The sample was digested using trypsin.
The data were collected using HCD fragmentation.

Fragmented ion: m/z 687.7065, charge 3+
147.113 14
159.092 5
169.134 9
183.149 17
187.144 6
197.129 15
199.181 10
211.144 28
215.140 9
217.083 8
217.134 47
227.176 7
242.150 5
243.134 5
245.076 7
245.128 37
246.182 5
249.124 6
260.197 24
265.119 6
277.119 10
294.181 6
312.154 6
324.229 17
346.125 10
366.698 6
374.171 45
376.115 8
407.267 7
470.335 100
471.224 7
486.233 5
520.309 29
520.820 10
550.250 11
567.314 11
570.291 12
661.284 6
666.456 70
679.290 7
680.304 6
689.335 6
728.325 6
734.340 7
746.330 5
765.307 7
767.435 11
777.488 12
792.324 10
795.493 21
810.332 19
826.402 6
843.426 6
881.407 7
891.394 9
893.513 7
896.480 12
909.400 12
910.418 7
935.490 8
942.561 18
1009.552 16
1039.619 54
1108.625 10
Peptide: YGLTDEMVLPFEPVPIIK
Certainty: secure, 99%
Formula: C98H153N19O27S | Calculated mass: 2060.0904 Da | Error: +3.5 ppm | Share of listed intensity explained: 80% | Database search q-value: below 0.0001 | Neutral mass: 2060.098 Da | Residues whose order the peaks leave open: Y1-D5, P13-V14
Assigned peaks:
ion	m/z
y1	147.113
internal PV-28	169.134
internal LP-28	183.149
y3^2	187.144
internal PV	197.129
internal II-28	199.181
internal LP	211.144
internal LT	215.140
internal TD	217.083
internal PF-28	217.134
internal II	227.176
internal DE	245.076
internal PF	245.128
internal FE-28	249.124
y2	260.197
internal FE	277.119
internal PVP	294.181
internal PII	324.229
internal TDE	346.125
internal PFE	374.171
internal DEM	376.115
internal PVPI	407.267
y4	470.335
internal PFEP	471.224
y9^2	520.309
b5	550.250
internal PFEPV	570.291
b6-18	661.284
y6	666.456
b6	679.290
y7-18	777.488
b7-18	792.324
y7	795.493
b7	810.332
a8	881.407
b8-18	891.394
b8	909.400
y8	942.561
y9	1039.619